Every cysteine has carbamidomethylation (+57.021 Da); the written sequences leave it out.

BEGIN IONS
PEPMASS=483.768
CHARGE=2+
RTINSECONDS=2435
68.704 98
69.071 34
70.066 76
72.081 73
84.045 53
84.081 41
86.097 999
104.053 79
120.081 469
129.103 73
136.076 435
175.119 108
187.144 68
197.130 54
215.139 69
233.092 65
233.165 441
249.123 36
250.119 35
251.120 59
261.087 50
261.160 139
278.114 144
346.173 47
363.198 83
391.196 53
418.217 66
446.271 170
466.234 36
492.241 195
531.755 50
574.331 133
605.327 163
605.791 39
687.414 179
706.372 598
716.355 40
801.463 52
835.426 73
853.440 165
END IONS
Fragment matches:
y1 +R: 175.119
y3 +ST: 363.198
y4 +E: 492.241
y5 +I: 605.327
y6 +T: 706.372
y7 +F: 853.440
b2 +IF: 261.160
y3-NH3: 346.173
y7-H2O: 835.426
y7-H2O(2+): 418.217
a2: 233.165
TI-CO internal: 187.144
TI-H2O internal: 197.130
TI internal: 215.139
FT internal: 249.123
imm(E-H2O): 84.045
imm(L/I): 86.097
imm(F): 120.081
Possible identities: {"IFTIESTR": "99%"}
Modifications: none
Molecular formula: C43H71N11O14
Monoisotopic mass: 965.5182 Da
Bonds covered: 6 of 7
Protein match: Cytoplasmic dynein 1 heavy chain 1 (DYNC1H1, Q14204)
Location: 717-724
Further peaks fit a co-eluting peptide: YNLQSALR [z=2] - b2 278.114, b3 391.196, y4 446.271, y5 574.331, y6 687.414

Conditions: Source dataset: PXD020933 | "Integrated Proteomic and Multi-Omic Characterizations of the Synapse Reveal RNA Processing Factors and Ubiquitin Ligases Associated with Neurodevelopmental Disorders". Organisms in this study: Homo sapiens and Mus musculus. Recorded for this sample: strain: hiPSC-derived induced neurons; material: induced neurons; time: 3 weeks; extract: postsynaptic density fraction. Digestion was done with trypsin. The fragmentation method was HCD, and the measurements were made on Q Exactive.